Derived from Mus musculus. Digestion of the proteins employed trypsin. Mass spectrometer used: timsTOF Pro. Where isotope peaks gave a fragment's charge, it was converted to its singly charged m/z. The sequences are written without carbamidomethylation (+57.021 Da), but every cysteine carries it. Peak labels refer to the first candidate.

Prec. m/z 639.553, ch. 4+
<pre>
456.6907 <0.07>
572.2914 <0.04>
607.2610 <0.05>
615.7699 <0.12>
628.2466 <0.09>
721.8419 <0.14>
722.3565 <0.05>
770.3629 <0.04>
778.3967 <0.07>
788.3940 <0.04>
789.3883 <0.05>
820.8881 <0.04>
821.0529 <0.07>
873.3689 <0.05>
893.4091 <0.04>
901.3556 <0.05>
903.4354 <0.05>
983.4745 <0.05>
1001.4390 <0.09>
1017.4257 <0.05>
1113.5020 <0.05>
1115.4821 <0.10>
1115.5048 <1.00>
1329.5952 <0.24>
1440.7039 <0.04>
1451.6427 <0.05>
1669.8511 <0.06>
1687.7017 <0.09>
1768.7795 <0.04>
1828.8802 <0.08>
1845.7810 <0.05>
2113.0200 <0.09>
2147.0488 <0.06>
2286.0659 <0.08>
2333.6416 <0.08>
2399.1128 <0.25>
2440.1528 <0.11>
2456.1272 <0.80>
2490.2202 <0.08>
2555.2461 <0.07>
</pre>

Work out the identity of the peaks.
{"y6": 788.3940, "y7 +D": 903.4354, "y9 +PD": 1115.5048, "y10++ +D": 615.7699, "y11 +V": 1329.5952, "y12++ +L": 721.8419, "y13++ +L": 778.3967, "y15 +CI": 1828.8802, "y16++ +H": 983.4745, "y17 +F": 2113.0200, "y20 +DGN": 2399.1128, "y21 +G": 2456.1272, "b10": 1113.5020, "b13 +LVD": 1440.7039, "y8-NH3": 1001.4390, "y10-NH3++": 607.2610}

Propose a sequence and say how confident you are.
  VGDGNFHCILLVDPDDAEEQRR	99%

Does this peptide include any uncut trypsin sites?
Yes; the enzyme missed 1, after R21.

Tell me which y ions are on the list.
y6, y7, y9, y10, y11, y12, y13, y15, y16, y17, y20 and y21.